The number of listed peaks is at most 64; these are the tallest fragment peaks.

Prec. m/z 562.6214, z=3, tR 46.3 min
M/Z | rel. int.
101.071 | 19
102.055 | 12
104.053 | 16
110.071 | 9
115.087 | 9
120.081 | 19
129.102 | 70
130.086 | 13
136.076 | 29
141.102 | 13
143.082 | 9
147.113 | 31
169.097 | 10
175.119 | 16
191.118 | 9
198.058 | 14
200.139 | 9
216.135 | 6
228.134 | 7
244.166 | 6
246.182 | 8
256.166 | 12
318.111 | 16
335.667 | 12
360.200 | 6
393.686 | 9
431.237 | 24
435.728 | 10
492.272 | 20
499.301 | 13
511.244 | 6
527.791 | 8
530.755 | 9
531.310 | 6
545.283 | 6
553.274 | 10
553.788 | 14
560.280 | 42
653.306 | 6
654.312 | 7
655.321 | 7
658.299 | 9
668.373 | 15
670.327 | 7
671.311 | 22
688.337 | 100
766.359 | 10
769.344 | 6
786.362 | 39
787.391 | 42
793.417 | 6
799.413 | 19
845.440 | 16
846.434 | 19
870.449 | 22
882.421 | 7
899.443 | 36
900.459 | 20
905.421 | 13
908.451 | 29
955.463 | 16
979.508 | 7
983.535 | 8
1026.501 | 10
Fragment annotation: y1+ +R (175.12) | y3+ +NA (360.20) | y4+ +A (431.24) | y5+ +E (560.28) | y6+ +Q (688.34) | b2+ +AK (200.14) | b6+ (658.30) | b7+ +Q (786.36) | b7++ (393.69) | b8+ +L (899.44) | y6-H2O+ (670.33) | y6-NH3+ (671.31) | y6-H2O++ (335.67) | b5-H2O+ (511.24) | b7-NH3+ (769.34) | b8-NH3+ (882.42) | b12-NH3++ (655.32) | Q immonium (101.07) | E immonium (102.06)
Rank 1: AKEEAEQLVQEANAR (98%)
Modified residues: none
Elemental formula: C69H116N22O27
Precursor error: +2.6 ppm
Bond coverage: 9 of 14
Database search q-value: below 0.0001
From protein: Endonuclease MutS2 (mutS2, A0A412XQ18)
Location: 584-598
Species: Bacteroides intestinalis
Observed mass: 1684.842 Da
Order not shown by the fragments: A1-K2, E3-E6, N13-A14
Probable co-eluting peptide: AALAMHAELAK, 2+, precursor 563.31. Ions: b2+ (143.08) | y1+ (147.11) | b3+ (256.17) | y5+ (531.31) | y6+ (668.37) | y7+ (799.41) | y8+ (870.45) | b10+ (979.51) | y9+ (983.54)

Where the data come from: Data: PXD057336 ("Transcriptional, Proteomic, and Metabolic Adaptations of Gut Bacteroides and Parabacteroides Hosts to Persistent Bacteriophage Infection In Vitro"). The enzyme used for digestion was trypsin. Run on Orbitrap Exploris 480, fragmented with HCD.